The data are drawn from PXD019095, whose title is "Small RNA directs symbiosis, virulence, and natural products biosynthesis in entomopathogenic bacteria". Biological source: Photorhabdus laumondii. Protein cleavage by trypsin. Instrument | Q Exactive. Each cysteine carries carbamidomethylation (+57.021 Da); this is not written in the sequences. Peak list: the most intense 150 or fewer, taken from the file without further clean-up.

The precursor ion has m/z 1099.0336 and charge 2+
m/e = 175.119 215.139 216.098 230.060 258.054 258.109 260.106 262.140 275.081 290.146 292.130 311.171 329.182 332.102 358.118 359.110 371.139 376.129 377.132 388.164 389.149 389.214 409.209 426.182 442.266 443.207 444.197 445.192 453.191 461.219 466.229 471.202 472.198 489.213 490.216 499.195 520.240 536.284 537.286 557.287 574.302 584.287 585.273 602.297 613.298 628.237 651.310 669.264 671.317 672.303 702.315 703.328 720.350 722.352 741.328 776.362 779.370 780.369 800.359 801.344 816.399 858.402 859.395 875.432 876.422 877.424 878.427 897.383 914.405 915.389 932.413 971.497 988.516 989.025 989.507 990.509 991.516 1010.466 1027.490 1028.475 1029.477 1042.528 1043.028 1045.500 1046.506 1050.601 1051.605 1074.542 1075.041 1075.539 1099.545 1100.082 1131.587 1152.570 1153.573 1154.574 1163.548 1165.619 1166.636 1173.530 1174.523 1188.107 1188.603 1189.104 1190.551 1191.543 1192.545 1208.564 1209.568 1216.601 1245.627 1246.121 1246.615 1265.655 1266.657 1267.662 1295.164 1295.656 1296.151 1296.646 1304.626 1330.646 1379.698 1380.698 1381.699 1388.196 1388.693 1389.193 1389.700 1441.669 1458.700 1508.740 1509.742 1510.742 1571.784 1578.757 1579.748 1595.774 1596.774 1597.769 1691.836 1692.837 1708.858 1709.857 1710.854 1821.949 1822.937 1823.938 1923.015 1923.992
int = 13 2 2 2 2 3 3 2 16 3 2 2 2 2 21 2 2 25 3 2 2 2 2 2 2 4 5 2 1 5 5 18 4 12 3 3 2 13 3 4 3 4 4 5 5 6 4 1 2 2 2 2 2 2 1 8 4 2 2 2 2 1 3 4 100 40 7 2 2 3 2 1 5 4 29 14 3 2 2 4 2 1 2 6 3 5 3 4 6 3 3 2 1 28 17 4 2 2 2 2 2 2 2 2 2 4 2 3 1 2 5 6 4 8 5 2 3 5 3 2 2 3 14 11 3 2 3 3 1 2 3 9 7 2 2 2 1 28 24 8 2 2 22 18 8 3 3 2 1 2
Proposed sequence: CNTILSENLYLPGADFVDR (confident, 99%)
Molecular formula: C96H149N25O32S
Matched intensity: 77%
Bond coverage: 17 of 18
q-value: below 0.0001
From protein: fructose-bisphosphate aldolase (fbaB, A0A6L9JLD9)
Residues: 20-38
Taxon: Photorhabdus laumondii
Peaks accounted for: 175.119 [y1], 290.146 [y2], 389.214 [y3], 536.284 [y4], 651.310 [y5], 722.352 [y6], 779.370 [y7], 876.422 [y8], 989.507 [y9], 1152.570 [y10], 1265.655 [y11], 1379.698 [y12], 1508.740 [y13], 1595.774 [y14], 1708.858 [y15], 1821.949 [y16], 275.081 [b2], 376.129 [b3], 489.213 [b4], 602.297 [b5], 932.413 [b8], 1045.500 [b9], 1208.564 [b10], 859.395 [y8-NH3], 971.497 [y9-H2O], 1578.757 [y14-NH3], 1691.836 [y15-NH3], 258.054 [b2-NH3], 358.118 [b3-H2O], 471.202 [b4-H2O], 584.287 [b5-H2O], 585.273 [b5-NH3], 671.317 [b6-H2O], 672.303 [b6-NH3], 800.359 [b7-H2O], 801.344 [b7-NH3], 914.405 [b8-H2O], 915.389 [b8-NH3], 1027.490 [b9-H2O], 1028.475 [b9-NH3], 1190.551 [b10-H2O], 1191.543 [b10-NH3], 1304.626 [b11-NH3], 1458.700 [b13-NH3], 461.219 [a4], 574.302 [a5], 215.139 [internal-TI], 216.098 [internal-NT], 311.171 [internal-NTI-H2O], 329.182 [internal-NTI], 442.266 [internal-NTIL], 520.240 [internal-ENLY], 377.132 [b3 13C], 472.198 [b4-H2O 13C], 490.216 [b4 13C], 537.286 [y4 13C], 780.369 [y7 13C], 877.424 [y8 13C], 878.427 [y8 13C2], 990.509 [y9 13C], 991.516 [y9 13C2], 1029.477 [b9-NH3 13C], 1046.506 [b9 13C], 1153.573 [y10 13C], 1154.574 [y10 13C2], 1192.545 [b10-NH3 13C], 1209.568 [b10 13C], 1266.657 [y11 13C], 1267.662 [y11 13C2], 1380.698 [y12 13C], 1381.699 [y12 13C2], 1509.742 [y13 13C], 1510.742 [y13 13C2], 1579.748 [y14-NH3 13C], 1596.774 [y14 13C], 1597.769 [y14 13C2], 1692.837 [y15-NH3 13C], 1709.857 [y15 13C], 1710.854 [y15 13C2], 1822.937 [y16 13C], 1823.938 [y16 13C2]